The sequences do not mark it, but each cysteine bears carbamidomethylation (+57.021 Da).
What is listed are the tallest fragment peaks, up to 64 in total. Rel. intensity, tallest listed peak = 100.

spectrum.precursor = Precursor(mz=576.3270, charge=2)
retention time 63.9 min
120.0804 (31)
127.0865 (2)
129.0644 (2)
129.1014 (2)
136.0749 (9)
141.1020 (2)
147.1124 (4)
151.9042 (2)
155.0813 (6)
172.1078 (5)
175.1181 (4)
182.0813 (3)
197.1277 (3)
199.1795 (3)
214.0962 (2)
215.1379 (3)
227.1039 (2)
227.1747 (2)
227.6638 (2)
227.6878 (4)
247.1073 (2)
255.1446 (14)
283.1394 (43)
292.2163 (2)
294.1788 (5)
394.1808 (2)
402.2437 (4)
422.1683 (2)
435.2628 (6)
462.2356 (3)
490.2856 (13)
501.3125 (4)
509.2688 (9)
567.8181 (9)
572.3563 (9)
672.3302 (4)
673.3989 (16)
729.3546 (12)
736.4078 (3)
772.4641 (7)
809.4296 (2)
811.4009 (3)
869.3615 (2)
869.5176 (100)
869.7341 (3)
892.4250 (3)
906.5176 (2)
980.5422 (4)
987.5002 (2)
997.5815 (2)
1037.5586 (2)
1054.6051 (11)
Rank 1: PGQPVTAVVQR, probability 99%
Monoisotopic mass: 1150.6459 Da | Mass error: -5.6 ppm | Protein: Tax1-binding protein 3 (TAX1BP3, O14907) | Protein's organism: Homo sapiens | Measured neutral mass: 1150.639 Da | Order taken from the database: V9-Q10
Peak identities: 175.1181 [y1], 402.2437 [y3], 501.3125 [y4], 572.3563 [y5], 673.3989 [y6], 772.4641 [y7], 869.5176 [y8], 435.2628 [y8^2], 997.5815 [y9], 1054.6051 [y10], 155.0813 [b2], 283.1394 [b3], 980.5422 [y9-NH3], 490.2856 [y9-H2O^2], 1037.5586 [y10-NH3], 462.2356 [b5-NH3], 127.0865 [a2], 255.1446 [a3], 567.8181 [precursor-NH3^2], 197.1277 [PV internal]

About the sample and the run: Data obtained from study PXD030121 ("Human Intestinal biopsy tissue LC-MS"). In terms of species, the sample is from Homo sapiens. Proteomic analysis of colon biopsy tissue from ulcerative colitis patients, comparing responders and non-responders to infliximab, and severe versus mild disease without infliximab history. The aim is to identify candidate drug targets and predictors of non-response to infliximab. Recorded for this sample: material: colon biopsy tissue; clinical group: severe ulcerative colitis; treatment: none (no infliximab history). Protein cleavage by trypsin. The fragmentation method was HCD, and the measurements were made on Orbitrap Exploris 480.